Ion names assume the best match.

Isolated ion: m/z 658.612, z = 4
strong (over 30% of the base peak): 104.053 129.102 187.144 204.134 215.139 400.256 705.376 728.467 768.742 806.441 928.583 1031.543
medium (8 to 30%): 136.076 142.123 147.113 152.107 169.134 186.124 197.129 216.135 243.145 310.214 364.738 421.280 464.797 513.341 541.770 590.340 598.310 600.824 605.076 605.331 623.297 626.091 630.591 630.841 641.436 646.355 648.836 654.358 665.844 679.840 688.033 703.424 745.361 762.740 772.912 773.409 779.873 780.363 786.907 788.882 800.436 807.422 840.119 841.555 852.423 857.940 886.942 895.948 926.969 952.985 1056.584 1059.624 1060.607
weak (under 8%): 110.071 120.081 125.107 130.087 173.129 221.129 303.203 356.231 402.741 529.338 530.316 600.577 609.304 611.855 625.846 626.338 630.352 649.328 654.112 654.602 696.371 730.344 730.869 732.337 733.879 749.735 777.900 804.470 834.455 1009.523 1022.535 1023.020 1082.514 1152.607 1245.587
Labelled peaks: 147.113 y1, 204.134 y2, 303.203 y3, 152.107 y3++, 400.256 y4, 513.341 y5, 641.436 y6, 728.467 y7, 364.738 y7++, 841.555 y8, 421.280 y8++, 928.583 y9, 464.797 y9++, 1059.624 y10, 530.316 y10++, 733.879 y13++, 807.422 y14++, 857.940 y15++, 1031.543 y18++, 688.033 y18+++, 749.735 y20+++, 1152.607 y21++, 768.742 y21+++, 806.441 y22+++, 605.076 y22++++, 840.119 y23+++, 215.139 b2, 705.376 b13++, 786.907 b14++, 852.423 b15++, 895.948 b16++, 129.102 y1-H2O, 130.087 y1-NH3, 186.124 y2-H2O, 1022.535 y18-H2O++, 1023.020 y18-NH3++, 197.129 b2-H2O, 310.214 b3-H2O, 696.371 b13-H2O++, 777.900 b14-H2O++, 886.942 b16-H2O++, 187.144 a2, 654.112 parent-H2O++++, 654.358 parent-NH3++++, 216.135 SK internal, 243.145 GGK internal, 356.231 LGGK internal, 104.053 imm. M, 110.071 imm. H, 120.081 imm. F, 136.076 imm. Y, 605.331 y22++++ isotope
Top candidate: LTLGGKPLHTFEDYMSISKLPVGK
Confidence: confident
PTMs: none
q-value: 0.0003
Taxon: Cellulophaga lytica
Specificity: one end was not made by the enzyme
Residues whose order the peaks leave open: G5-K6, P7-H9, E12-D13

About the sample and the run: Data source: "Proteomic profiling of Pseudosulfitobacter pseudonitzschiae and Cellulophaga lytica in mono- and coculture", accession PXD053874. The study covers Cellulophaga lytica and Pseudosulfitobacter pseudonitzschiae. The sample: material: cells from agar colonies; medium: RMAR agar (1.2% agar). Proteins were cut into peptides with trypsin. The instrument was Orbitrap Exploris 480, and the fragmentation method was HCD.